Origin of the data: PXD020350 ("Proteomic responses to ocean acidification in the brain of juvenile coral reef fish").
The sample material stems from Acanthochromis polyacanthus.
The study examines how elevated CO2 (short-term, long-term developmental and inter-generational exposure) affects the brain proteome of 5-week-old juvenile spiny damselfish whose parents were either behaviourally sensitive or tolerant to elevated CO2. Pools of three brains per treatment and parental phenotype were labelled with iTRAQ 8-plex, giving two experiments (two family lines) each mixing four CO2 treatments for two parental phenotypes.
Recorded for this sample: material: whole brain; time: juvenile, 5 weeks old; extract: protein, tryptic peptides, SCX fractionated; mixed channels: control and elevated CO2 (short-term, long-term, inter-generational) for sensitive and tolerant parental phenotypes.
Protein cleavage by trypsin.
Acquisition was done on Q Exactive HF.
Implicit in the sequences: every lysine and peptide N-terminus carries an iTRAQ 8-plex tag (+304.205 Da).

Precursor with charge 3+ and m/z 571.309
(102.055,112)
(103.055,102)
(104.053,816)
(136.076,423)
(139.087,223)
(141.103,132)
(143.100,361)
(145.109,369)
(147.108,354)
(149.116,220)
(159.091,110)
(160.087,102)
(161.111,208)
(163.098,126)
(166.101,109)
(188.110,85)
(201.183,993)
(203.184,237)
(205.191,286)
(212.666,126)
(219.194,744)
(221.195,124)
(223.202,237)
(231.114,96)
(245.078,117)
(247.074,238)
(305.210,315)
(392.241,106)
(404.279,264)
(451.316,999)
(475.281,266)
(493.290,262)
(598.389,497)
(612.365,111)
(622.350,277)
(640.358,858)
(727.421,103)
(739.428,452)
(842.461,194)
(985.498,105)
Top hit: STFVMDEFK
Estimated probability: 99%
Modified residues: only the fixed ones
Formula: C64[13C]14H122N16[15N]2O22S
Calculated mass: 1710.9112 Da
Bonds covered: 8 of 8
Fragment assignments:
ion	m/z
Imm-E	102.06
Imm-M	104.05
VM internal	231.11
DE internal	245.08
MD internal	247.07
intact tag	305.21
b1	392.24
y1	451.32
b2-18	475.28
b2	493.29
y2	598.39
a3	612.37
b3-18	622.35
b3	640.36
y3	727.42
b4	739.43
y4	842.46
b6	985.50